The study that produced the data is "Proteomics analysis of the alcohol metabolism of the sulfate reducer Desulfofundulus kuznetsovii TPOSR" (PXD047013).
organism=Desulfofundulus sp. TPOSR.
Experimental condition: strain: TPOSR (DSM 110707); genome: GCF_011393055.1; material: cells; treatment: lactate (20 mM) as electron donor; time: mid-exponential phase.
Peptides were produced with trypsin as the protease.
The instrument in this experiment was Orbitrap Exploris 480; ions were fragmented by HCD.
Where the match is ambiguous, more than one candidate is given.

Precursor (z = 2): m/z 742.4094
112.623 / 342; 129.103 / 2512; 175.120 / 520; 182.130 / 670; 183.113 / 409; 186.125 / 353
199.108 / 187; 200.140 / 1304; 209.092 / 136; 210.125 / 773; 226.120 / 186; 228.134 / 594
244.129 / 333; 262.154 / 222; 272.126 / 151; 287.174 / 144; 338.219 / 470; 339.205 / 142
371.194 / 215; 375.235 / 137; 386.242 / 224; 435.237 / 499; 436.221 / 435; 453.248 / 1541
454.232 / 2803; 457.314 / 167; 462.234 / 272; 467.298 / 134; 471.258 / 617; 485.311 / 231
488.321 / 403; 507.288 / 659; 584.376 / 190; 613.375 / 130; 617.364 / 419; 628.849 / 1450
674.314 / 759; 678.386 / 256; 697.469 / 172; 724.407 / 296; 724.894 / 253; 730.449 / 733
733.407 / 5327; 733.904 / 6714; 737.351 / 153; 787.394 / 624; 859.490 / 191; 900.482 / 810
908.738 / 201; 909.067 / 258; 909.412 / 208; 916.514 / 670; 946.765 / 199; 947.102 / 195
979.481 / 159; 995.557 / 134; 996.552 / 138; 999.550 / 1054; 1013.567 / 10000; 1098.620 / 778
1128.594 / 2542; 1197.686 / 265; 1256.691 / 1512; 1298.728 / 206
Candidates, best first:
#1 QVKDPGEIELLSR: 90%
Elemental formula: C64H110N18O22 | Matched intensity: 75% | Bonds covered: 12 of 12 | Protein match: Xaa-Pro aminopeptidase (SAMN02745219_01744, A0A1M6GIC1) | Location: 130-142 | Observed mass: 1482.804 Da | Order taken from the database: none
Assignments: 175.120: y_1 | 200.140: a_2 | 210.125: b_2-H2O | 228.134: b_2 | 244.129: internal KD | 262.154: y_2 | 338.219: b_3-H2O | 339.205: b_3-NH3 | 375.235: y_3 | 453.248: b_4-H2O | 454.232: b_4-NH3 | 471.258: b_4 | 488.321: y_4 | 507.288: y_9(2+) | 617.364: y_5 | 628.849: y_11(2+) | 678.386: y_12(2+) | 730.449: y_6 | 733.407: precursor-H2O(2+) | 733.904: precursor-NH3(2+) | 737.351: b_7-NH3 | 859.490: y_7 | 916.514: y_8 | 979.481: b_9-NH3 | 995.557: y_9-H2O | 996.552: y_9-H2O isotope | 1013.567: y_9 | 1128.594: y_10 | 1256.691: y_11
Probably mixed in: GKTVVVLLPDTGER, charge 2, m/z 742.43; its peaks: 186.125: b_2 | 287.174: b_3 | 386.242: b_4 | 462.234: y_4 | 485.311: b_5 | 584.376: b_6 | 674.314: y_6 | 697.469: b_7 | 787.394: y_7 | 900.482: y_8 | 999.550: y_9 | 1098.620: y_10 | 1197.686: y_11